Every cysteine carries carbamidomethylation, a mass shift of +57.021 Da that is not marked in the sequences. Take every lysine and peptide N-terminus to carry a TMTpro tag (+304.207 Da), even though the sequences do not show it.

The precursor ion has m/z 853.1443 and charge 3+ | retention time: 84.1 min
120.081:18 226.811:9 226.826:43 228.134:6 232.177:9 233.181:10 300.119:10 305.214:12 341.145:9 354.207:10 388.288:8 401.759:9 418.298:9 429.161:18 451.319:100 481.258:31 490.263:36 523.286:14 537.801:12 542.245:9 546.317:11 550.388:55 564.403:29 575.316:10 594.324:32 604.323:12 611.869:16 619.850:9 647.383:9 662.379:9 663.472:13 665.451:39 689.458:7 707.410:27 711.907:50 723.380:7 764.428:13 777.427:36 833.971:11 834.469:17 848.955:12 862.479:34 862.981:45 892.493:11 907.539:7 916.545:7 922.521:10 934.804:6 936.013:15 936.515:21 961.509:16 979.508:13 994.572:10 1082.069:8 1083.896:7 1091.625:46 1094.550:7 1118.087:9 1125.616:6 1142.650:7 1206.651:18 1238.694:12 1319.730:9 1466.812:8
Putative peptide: M(+15.99)AALGQSIGGIFPSDEIVK, very strong
Modifications: oxidation on M1
Elemental formula: C102[13C]14H191N23[15N]4O34S
Calculated mass: 2556.4119 Da
Precursor error: -0.3 ppm
Matched intensity: 43%
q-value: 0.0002
Neutral mass: 2556.411 Da
Order not shown by the fragments: M1-A2, S7-G10, D15-E16
Matched peaks:
120.08,immonium F
228.13,internal IGG
300.12,internal PSD
305.21,intact tag
429.16,internal PSDE
451.32,y1
523.29,b2
537.80,y7-NH3(2+)
542.25,internal PSDEI
546.32,y7(2+)
550.39,y2
594.32,b3
619.85,y8(2+)
663.47,y3
707.41,b4
764.43,b5
892.49,b6
907.54,y5
961.51,b7-H2O
994.57,y6
1091.63,y7
1142.65,b10-CH4SO
1206.65,b10
1238.69,y8
1319.73,b11

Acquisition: Proteolysis was carried out with trypsin. Measured on Orbitrap Fusion Lumos.